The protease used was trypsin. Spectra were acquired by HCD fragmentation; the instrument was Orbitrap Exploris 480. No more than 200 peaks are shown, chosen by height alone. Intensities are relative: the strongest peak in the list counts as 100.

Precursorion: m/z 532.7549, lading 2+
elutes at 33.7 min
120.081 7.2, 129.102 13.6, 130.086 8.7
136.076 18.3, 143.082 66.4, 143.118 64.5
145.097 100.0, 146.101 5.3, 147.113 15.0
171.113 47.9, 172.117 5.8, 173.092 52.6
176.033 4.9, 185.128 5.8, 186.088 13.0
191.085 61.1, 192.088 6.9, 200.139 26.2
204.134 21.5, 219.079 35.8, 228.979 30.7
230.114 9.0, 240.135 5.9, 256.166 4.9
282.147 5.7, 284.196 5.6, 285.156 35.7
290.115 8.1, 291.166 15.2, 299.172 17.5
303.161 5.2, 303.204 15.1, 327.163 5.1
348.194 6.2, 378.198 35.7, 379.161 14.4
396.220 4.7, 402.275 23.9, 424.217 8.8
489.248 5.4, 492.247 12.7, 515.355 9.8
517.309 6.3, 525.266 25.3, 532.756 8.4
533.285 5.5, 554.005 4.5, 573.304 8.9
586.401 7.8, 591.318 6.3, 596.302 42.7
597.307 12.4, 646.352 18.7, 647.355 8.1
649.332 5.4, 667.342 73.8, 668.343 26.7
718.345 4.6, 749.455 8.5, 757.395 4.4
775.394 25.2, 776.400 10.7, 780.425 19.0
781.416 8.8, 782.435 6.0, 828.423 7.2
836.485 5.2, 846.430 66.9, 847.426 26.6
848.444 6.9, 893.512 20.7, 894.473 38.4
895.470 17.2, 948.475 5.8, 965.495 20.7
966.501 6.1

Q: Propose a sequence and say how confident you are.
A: SMAEEDRVK 99%

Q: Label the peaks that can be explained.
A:
y1	147.113
y4	517.309
y5	646.352
y6	775.394
y7	846.430
b2	219.079
b3	290.115
y1-H2O	129.102
y1-NH3	130.086
y7-H2O	828.423
a2	191.085
prec 2+	532.756
a2 iso1	192.088
y5 iso1	647.355
y6 iso1	776.400
y7 iso1	847.426

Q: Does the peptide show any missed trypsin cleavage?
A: It contains 1, located after R7.